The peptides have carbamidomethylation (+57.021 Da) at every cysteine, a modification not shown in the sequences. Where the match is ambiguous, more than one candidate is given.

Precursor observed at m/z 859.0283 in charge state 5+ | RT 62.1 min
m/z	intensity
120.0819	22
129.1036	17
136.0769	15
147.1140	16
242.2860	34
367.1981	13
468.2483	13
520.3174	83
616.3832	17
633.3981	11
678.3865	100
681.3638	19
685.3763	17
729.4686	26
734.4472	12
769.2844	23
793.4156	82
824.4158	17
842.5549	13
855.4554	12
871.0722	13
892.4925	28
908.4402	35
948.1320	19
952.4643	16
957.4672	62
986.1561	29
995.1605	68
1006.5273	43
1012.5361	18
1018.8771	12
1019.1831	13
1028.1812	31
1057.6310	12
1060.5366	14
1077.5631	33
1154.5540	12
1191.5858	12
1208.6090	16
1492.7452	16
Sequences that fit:
1. ADKEGDYYVLNGSKMWISSAEHAGLFLVMANVDPTIGYK picked at isotope +1 [favoured, 80%]
2. ADKEGDYYVLN(deam)GSKMWISSAEHAGLFLVMANVDPTIGYK [outside chance, 10%]
The extra dalton could be deamidation or an isotope peak.
Protein match: Short/branched chain specific acyl-CoA dehydrogenase, mitochondrial (ACADSB, P45954); Residues: 192-230; Observed mass: 4290.105 Da (M+1 peak)
What each peak is (best match): F immonium at 120.0819; y1-H2O at 129.1036; Y immonium at 136.0769; y1 at 147.1140; y3 at 367.1981; y6 at 678.3865; y7 at 793.4156; y8 at 892.4925; b25+++ at 908.4402; b26+++ at 957.4672; b27+++ at 995.1605; y9 at 1006.5273; b28+++ at 1028.1812; y10-NH3 at 1060.5366; y10 at 1077.5631; b10 at 1154.5540; y11-NH3 at 1191.5858; y11 at 1208.6090

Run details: In terms of species, the sample is from Homo sapiens. Digestion was done with trypsin. For these spectra the fragmentation method was HCD.